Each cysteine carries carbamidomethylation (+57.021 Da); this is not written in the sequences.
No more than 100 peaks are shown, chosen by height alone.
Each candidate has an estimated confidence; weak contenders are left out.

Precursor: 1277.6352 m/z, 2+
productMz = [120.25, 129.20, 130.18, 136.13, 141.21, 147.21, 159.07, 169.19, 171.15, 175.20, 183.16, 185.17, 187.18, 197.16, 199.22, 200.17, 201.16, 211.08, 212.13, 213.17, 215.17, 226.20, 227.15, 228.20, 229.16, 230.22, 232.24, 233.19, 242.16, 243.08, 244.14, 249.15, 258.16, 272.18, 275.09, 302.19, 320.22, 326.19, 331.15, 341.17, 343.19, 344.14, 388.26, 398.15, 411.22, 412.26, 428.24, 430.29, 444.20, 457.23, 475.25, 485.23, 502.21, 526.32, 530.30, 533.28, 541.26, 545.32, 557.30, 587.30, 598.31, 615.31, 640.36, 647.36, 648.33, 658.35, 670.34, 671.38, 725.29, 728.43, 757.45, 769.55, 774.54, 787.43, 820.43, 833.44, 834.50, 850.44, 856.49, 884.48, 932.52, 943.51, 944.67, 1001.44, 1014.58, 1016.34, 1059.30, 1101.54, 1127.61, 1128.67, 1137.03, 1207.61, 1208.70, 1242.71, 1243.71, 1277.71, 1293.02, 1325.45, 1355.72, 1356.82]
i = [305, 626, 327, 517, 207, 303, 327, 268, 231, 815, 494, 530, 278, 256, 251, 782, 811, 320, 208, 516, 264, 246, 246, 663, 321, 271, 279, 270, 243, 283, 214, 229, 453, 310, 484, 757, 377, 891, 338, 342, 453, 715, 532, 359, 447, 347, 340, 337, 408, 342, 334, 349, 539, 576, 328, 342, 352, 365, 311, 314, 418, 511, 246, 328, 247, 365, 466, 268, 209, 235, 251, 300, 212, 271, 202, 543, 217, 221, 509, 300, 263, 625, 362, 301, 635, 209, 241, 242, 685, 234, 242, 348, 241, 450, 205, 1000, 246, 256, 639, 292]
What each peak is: 175.20 y1 +R, 533.28 y5, 670.34 y6 +H, 856.49 y8 +GE, 943.51 y9 +S, 1014.58 y10 +A, 1127.61 y11 +L, 1242.71 y12 +D, 1355.72 y13 +I, 884.48 y17^2, 344.14 b3 +EVD, 457.23 b4 +L, 787.43 b8, 1001.44 b10 +VD, 326.19 b3-H2O, 526.32 b5-H2O, 201.16 a2, 671.38 y6+i, 944.67 y9+i, 1128.67 y11+i, 1243.71 y12+i, 1356.82 y13+i
Best candidate: EVDLSGADVDVVIDLASGEHSATVR [firm, 99%]
PTMs: none | Calculated mass: 2553.2558 Da | Mass error: +0.0 ppm | Intensity explained: 28% | From protein: Arginine biosynthesis bifunctional protein ArgJ (argJ, A0QYT1) | Residues the ladder does not order: E1-D3, S5-D8, V9-D10, G18-E19, S21-V24

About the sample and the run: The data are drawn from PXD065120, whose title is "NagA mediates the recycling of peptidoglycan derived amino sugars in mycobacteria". The sample was sourced from Mycolicibacterium smegmatis. Recorded for this sample: material: whole cells; medium: Middlebrook 7H9; time: mid-exponential phase (OD600 0.8); genotype: wild type. Digestion protease: trypsin. These spectra were measured on Orbitrap Fusion. MS2 resolution: low (0.5 m/z tolerance).